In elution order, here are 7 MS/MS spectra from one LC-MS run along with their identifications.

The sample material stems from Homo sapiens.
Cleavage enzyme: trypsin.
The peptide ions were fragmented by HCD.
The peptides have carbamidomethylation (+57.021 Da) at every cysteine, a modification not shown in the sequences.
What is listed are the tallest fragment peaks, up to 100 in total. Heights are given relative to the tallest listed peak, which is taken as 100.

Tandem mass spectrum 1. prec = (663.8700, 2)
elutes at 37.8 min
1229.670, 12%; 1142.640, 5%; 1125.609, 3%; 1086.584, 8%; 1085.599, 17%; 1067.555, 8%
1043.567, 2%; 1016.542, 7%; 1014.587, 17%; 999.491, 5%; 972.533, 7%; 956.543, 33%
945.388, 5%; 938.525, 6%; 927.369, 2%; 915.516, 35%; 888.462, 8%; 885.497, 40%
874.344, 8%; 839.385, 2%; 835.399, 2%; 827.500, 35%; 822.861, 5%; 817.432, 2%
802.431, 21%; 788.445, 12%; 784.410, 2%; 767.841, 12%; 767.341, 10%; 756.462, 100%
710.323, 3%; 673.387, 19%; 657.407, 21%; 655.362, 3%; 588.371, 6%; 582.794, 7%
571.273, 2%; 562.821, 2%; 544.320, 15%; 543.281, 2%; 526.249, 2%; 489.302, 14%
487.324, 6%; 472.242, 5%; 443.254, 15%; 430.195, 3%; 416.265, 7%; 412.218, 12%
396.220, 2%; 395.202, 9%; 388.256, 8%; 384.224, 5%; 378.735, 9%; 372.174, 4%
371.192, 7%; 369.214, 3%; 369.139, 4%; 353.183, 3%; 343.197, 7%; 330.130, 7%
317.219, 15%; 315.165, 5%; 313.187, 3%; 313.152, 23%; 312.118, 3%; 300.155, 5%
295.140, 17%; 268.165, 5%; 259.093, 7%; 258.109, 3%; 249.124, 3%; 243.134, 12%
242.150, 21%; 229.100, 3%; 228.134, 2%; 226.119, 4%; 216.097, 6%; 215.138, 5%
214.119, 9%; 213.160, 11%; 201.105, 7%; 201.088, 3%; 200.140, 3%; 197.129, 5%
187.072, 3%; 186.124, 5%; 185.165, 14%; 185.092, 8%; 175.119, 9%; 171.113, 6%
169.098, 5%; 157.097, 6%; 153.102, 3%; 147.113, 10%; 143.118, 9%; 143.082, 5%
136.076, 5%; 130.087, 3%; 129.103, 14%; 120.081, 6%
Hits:
1. AGLEEAPAVTAGLK 0.99
What each peak is: 129.103 -> y1-H2O, 130.087 -> y1-NH3, 147.113 -> y1, 242.150 -> b3, 268.165 -> int PAV, 300.155 -> int GLE, 312.118 -> int EEA-H2O, 317.219 -> y3, 330.130 -> int EEA, 343.197 -> a4, 353.183 -> b4-H2O, 369.214 -> int PAVT, 371.192 -> b4, 378.735 -> y8++, 388.256 -> y4, 489.302 -> y5, 543.281 -> a6, 571.273 -> b6, 588.371 -> y6, 756.462 -> y8, 827.500 -> y9, 938.525 -> y10-H2O, 956.543 -> y10

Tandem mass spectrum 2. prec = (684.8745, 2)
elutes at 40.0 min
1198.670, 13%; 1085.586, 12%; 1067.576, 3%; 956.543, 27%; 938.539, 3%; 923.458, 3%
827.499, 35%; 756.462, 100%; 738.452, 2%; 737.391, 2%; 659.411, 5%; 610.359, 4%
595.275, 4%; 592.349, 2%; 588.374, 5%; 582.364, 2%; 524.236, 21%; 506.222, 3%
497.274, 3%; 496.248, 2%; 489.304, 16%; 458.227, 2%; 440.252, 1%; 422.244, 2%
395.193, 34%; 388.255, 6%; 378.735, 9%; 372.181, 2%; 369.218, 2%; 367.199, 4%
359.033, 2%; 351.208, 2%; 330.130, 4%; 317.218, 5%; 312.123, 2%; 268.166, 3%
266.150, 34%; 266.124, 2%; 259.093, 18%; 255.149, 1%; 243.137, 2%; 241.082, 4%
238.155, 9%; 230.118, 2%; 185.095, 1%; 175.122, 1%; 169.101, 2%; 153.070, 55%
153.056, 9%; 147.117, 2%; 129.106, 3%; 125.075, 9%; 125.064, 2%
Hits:
1. [Acetyl]-AGLEEAPAVTAGLK 0.99
What each peak is: 241.082 -> int EE-H2O, 259.093 -> int EE, 266.150 -> b3-H2O, 268.166 -> int PAV, 317.218 -> y3, 330.130 -> int EEA, 378.735 -> y8++, 388.255 -> y4, 395.193 -> b4-H2O, 440.252 -> int PAVTA, 489.304 -> y5, 497.274 -> int PAVTAG, 524.236 -> b5-H2O, 588.374 -> y6, 595.275 -> b6-H2O, 659.411 -> y7, 738.452 -> y8-H2O, 756.462 -> y8, 827.499 -> y9, 938.539 -> y10-H2O, 956.543 -> y10, 1067.576 -> y11-H2O, 1085.586 -> y11, 1198.670 -> y12

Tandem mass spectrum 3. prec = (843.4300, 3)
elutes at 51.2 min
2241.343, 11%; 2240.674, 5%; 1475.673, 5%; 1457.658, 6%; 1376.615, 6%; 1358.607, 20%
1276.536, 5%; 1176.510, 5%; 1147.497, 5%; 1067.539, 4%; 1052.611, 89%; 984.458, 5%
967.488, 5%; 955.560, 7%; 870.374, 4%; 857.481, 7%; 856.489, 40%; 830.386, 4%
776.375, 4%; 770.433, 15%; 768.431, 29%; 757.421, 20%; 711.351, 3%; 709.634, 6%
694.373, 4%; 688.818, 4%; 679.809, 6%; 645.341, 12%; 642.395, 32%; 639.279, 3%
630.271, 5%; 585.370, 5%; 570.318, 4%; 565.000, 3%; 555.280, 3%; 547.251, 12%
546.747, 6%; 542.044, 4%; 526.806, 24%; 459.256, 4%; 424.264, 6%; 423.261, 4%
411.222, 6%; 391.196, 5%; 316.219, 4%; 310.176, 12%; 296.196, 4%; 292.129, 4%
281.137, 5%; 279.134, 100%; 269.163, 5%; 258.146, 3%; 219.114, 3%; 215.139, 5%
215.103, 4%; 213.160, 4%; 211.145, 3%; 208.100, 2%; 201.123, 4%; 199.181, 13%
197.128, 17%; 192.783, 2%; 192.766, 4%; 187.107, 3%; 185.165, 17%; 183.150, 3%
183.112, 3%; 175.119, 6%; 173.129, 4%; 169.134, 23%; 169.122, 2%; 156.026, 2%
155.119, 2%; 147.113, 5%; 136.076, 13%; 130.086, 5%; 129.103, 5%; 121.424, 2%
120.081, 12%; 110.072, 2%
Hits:
1. VDGFQDAHLYETVPVVDGSPILR isolated at M+1 0.90
What each peak is: 110.072 -> imm H, 120.081 -> imm F, 136.076 -> imm Y, 169.134 -> int VP-CO, 173.129 -> int TV-CO, 175.119 -> y1, 183.112 -> int TV-H2O, 183.150 -> int PI-CO, 187.107 -> a2, 197.128 -> int VP, 201.123 -> int TV, 211.145 -> int PI, 215.103 -> b2, 296.196 -> int VPV, 411.222 -> int PVVD, 526.806 -> y10++, 547.251 -> b5, 555.280 -> int PVVDGS, 585.370 -> y5, 642.395 -> y6, 679.809 -> b12-H2O++, 688.818 -> b12++, 757.421 -> y7, 856.489 -> y8, 870.374 -> b8, 955.560 -> y9, 1052.611 -> y10, 1358.607 -> b12-H2O, 1376.615 -> b12, 1457.658 -> b13-H2O, 1475.673 -> b13

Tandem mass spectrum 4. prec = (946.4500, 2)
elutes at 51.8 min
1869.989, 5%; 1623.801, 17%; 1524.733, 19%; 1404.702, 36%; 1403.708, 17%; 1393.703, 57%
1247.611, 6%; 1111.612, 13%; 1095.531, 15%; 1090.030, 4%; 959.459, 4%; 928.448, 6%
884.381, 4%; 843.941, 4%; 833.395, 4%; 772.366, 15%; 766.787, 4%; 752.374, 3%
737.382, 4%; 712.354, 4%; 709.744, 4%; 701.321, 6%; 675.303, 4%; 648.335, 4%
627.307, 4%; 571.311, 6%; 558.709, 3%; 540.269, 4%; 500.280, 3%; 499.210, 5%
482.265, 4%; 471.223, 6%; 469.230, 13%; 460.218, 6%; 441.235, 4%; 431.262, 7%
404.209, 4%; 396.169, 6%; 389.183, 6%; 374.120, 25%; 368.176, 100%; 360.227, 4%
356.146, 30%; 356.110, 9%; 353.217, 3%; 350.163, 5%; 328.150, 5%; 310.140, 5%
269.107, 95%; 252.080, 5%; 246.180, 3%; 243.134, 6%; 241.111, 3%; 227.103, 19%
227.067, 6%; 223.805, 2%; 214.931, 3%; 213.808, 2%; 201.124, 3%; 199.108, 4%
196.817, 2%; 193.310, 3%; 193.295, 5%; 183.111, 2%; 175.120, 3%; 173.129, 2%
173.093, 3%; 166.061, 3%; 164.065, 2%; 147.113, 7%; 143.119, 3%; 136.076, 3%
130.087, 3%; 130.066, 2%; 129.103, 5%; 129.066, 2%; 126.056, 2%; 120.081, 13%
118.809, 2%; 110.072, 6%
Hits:
1. MHVMPEDDVFFIANVK 0.90
What each peak is: 110.072 -> imm H, 120.081 -> imm F, 129.103 -> y1-H2O, 130.087 -> y1-NH3, 147.113 -> y1, 199.108 -> int PE-CO, 227.103 -> int PE, 241.111 -> a2, 246.180 -> y2, 269.107 -> b2, 350.163 -> b3-H2O, 360.227 -> y3, 368.176 -> b3, 431.262 -> y4, 471.223 -> a4, 499.210 -> b4, 1393.703 -> y12, 1524.733 -> y13, 1623.801 -> y14

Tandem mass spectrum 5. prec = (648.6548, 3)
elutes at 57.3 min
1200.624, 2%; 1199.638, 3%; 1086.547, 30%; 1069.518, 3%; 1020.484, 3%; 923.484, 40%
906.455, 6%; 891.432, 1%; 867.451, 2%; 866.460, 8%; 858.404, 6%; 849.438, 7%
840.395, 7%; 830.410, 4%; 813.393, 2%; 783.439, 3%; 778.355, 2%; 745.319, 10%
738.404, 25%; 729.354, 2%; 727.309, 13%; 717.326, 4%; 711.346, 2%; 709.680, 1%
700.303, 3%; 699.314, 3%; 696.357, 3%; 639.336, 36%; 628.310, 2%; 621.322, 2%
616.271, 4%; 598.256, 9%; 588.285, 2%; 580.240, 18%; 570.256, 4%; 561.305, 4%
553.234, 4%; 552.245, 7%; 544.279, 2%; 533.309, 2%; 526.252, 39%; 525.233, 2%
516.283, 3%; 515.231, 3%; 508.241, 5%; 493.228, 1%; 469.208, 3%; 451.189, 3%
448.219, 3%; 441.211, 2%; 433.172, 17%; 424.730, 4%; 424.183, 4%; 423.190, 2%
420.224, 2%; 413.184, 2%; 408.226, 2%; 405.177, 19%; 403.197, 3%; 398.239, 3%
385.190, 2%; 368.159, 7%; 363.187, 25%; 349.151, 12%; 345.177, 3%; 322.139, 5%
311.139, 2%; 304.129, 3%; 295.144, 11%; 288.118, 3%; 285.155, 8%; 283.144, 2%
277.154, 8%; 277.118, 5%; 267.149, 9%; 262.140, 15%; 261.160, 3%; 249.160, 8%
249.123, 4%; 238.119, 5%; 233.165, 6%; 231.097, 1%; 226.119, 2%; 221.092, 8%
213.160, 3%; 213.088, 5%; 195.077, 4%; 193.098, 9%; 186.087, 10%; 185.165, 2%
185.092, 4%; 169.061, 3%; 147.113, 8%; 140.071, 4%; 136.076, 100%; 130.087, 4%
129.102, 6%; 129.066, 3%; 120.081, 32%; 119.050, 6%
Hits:
1. ETGYFFIYGQVLYTDK 0.99
What each peak is: 120.081 -> imm F, 129.102 -> y1-H2O, 130.087 -> y1-NH3, 136.076 -> imm Y, 147.113 -> y1, 185.165 -> int VL-CO, 186.087 -> int GQ, 193.098 -> int GY-CO, 213.088 -> b2-H2O, 213.160 -> int VL, 221.092 -> int GY, 231.097 -> b2, 233.165 -> int FI-CO, 249.160 -> int IY-CO, 261.160 -> int FI, 262.140 -> y2, 267.149 -> int FF-CO, 277.154 -> int IY, 283.144 -> int YF-CO, 285.155 -> int GQV, 288.118 -> b3, 295.144 -> int FF, 304.129 -> int TGY-H2O, 311.139 -> int YF, 322.139 -> int TGY, 345.177 -> y3-H2O, 349.151 -> int YGQ, 363.187 -> y3, 368.159 -> int GYF, 398.239 -> int GQVL, 408.226 -> int FFI, 424.730 -> y7-H2O++, 433.172 -> b4-H2O, 448.219 -> int YGQV, 469.208 -> int TGYF, 493.228 -> int LYTD, 508.241 -> y4-H2O, 515.231 -> int GYFF, 526.252 -> y4, 570.256 -> a5, 580.240 -> b5-H2O, 598.256 -> b5, 621.322 -> y5-H2O, 639.336 -> y5, 717.326 -> a6, 727.309 -> b6-H2O, 738.404 -> y6, 745.319 -> b6, 830.410 -> a7, 840.395 -> b7-H2O, 849.438 -> y7-NH3, 858.404 -> b7, 866.460 -> y7, 906.455 -> y8-NH3, 923.484 -> y8, 1069.518 -> y9-NH3, 1086.547 -> y9, 1199.638 -> y10

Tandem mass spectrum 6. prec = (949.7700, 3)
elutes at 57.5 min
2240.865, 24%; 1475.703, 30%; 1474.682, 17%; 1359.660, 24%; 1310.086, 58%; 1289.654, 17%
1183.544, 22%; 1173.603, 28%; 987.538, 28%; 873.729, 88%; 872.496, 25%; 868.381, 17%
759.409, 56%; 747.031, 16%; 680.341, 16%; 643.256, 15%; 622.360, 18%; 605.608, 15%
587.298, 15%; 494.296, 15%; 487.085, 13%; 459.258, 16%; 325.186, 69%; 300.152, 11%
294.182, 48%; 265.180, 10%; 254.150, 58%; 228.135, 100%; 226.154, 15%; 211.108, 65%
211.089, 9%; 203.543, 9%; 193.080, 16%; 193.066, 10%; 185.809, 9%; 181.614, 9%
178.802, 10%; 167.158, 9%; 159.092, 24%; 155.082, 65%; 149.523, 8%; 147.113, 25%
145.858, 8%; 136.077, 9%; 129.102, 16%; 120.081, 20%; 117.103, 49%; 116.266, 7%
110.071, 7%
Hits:
1. VQPGVAMQEDMWDADWDLHQSLFK isolated at M+1 0.90
What each peak is: 110.071 -> imm H, 120.081 -> imm F, 129.102 -> y1-H2O, 147.113 -> y1, 155.082 -> int PG, 159.092 -> imm W, 211.108 -> b2-NH3, 228.135 -> b2, 254.150 -> int PGV, 294.182 -> y2, 325.186 -> b3, 494.296 -> y4, 587.298 -> y9++, 622.360 -> y5, 680.341 -> y11++, 759.409 -> y6, 872.496 -> y7, 873.729 -> y22+++, 987.538 -> y8, 1173.603 -> y9, 1310.086 -> y22++, 1359.660 -> y11, 1474.682 -> y12

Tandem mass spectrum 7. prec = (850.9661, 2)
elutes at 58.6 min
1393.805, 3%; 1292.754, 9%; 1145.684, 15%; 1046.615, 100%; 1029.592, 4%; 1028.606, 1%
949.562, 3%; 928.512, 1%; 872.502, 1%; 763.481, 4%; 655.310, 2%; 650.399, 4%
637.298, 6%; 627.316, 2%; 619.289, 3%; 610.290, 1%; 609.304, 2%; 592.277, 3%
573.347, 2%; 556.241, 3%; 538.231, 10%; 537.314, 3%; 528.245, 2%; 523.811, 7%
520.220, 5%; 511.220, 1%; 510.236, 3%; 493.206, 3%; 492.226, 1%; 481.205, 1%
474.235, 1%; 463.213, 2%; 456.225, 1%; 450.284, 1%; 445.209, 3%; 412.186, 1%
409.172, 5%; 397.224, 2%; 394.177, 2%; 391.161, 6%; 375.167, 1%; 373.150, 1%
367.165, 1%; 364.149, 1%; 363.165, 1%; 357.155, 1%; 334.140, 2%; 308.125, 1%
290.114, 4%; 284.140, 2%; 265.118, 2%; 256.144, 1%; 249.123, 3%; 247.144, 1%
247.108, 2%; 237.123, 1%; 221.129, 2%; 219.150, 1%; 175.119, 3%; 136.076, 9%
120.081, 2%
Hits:
1. GSYTFVPWLLSFKR 0.99
What each peak is: 120.081 -> imm F, 136.076 -> imm Y, 175.119 -> y1, 219.150 -> int FV-CO, 221.129 -> int TF-CO, 237.123 -> int YT-CO, 247.108 -> int YT-H2O, 247.144 -> int FV, 249.123 -> int TF, 256.144 -> int PW-CO, 265.118 -> int YT, 284.140 -> int PW, 290.114 -> b3-H2O, 308.125 -> b3, 391.161 -> b4-H2O, 394.177 -> int YTF-H2O, 397.224 -> int PWL, 409.172 -> b4, 412.186 -> int YTF, 450.284 -> y3, 523.811 -> y8++, 528.245 -> a5, 537.314 -> y4, 538.231 -> b5-H2O, 556.241 -> b5, 573.347 -> y9++, 627.316 -> a6, 637.298 -> b6-H2O, 650.399 -> y5, 655.310 -> b6, 763.481 -> y6, 949.562 -> y7, 1028.606 -> y8-H2O, 1029.592 -> y8-NH3, 1046.615 -> y8, 1145.684 -> y9, 1292.754 -> y10, 1393.805 -> y11